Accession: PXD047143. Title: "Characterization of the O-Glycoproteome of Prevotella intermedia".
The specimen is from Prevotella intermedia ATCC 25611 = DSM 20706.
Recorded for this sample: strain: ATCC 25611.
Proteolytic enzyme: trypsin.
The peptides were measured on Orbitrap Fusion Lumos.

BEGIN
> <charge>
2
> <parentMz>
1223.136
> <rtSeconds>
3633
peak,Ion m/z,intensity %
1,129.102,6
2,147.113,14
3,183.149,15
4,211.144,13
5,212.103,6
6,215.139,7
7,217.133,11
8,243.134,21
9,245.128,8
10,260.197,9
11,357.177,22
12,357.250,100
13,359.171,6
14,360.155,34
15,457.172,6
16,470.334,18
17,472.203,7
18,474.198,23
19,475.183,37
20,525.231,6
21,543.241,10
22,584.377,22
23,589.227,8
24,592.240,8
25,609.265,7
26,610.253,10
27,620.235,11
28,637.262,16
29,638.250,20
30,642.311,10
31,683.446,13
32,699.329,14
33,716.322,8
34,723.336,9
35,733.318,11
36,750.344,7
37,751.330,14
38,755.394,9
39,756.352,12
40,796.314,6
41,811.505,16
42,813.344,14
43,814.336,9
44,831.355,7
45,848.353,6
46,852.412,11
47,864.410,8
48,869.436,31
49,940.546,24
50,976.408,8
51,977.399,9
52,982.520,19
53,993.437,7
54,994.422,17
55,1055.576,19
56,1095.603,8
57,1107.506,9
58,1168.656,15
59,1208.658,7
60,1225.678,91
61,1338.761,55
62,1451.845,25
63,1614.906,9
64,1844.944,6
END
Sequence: LENPFDN(+0.98)YIIGLDEGAVNIPLK (50%); LENPFDN(+0.98)YILGLDEGAVNIPLK (50%)
Peaks accounted for (best match): 129.102 y1-18 | 147.113 y1 | 183.149 IP-28 internal | 211.144 IP internal | 212.103 NP internal | 215.139 a2 | 217.133 PF-28 internal | 243.134 b2 | 245.128 PF internal | 260.197 y2 | 357.177 b3 | 357.250 y3 | 359.171 NPF internal | 360.155 PFD internal | 470.334 y4 | 474.198 NPFD internal | 475.183 PFDN(+0.98) internal | 584.377 y5 | 638.250 PFDN(+0.98)Y internal | 683.446 y6 | 716.322 b6 | 751.330 PFDN(+0.98)YI internal | 811.505 y8 | 813.344 b7-18 | 831.355 b7 | 940.546 y9 | 976.408 b8-18 | 994.422 b8 | 1055.576 y10 | 1107.506 b9 | 1168.656 y11 | 1208.658 y12-17 | 1225.678 y12 | 1338.761 y13 | 1451.845 y14 | 1614.906 y15